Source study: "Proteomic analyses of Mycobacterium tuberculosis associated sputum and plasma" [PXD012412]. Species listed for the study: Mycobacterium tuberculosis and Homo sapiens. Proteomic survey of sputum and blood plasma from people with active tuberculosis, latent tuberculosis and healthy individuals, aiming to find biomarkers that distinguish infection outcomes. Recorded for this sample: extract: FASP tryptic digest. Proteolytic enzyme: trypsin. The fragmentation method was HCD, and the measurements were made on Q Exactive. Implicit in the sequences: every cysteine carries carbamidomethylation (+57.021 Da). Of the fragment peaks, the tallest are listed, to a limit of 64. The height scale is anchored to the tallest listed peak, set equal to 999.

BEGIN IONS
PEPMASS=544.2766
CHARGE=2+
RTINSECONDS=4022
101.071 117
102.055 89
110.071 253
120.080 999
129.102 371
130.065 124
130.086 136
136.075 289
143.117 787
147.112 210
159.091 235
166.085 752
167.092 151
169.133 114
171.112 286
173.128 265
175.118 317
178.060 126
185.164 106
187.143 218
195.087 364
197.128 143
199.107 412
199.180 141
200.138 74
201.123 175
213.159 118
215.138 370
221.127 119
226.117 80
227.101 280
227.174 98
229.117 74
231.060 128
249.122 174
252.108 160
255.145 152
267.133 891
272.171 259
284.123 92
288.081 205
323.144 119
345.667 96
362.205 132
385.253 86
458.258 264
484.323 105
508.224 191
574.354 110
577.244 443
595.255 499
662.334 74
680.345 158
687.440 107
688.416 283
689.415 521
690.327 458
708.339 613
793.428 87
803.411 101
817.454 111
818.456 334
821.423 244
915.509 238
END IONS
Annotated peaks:
* 110.071 = H immonium
* 120.080 = F immonium
* 166.085 = y1
* 167.092 = a2
* 173.128 = internal SI-CO
* 187.143 = internal LT-CO
* 195.087 = b2
* 197.128 = internal LT-H2O
* 199.180 = internal IL-CO
* 201.123 = internal SI
* 215.138 = internal LT
* 227.174 = internal IL
* 249.122 = y2-H2O
* 252.108 = b3
* 267.133 = y2
* 323.144 = b4
* 345.667 = b9-H2O^2
* 362.205 = y3-H2O
* 508.224 = b7
* 577.244 = b8-H2O
* 595.255 = b8
* 680.345 = a9
* 690.327 = b9-H2O
* 708.339 = b9
* 793.428 = a10
* 803.411 = b10-H2O
* 821.423 = b10
Call: GHGAGGASILTF
Estimated confidence: confident
Molecular formula: C48H74N14O15
Error: -6.6 ppm
Intensity explained: 52%
Bonds covered: 8 of 11
Termini: one end was not made by the enzyme
Order taken from the database: G1-H2, G5-A7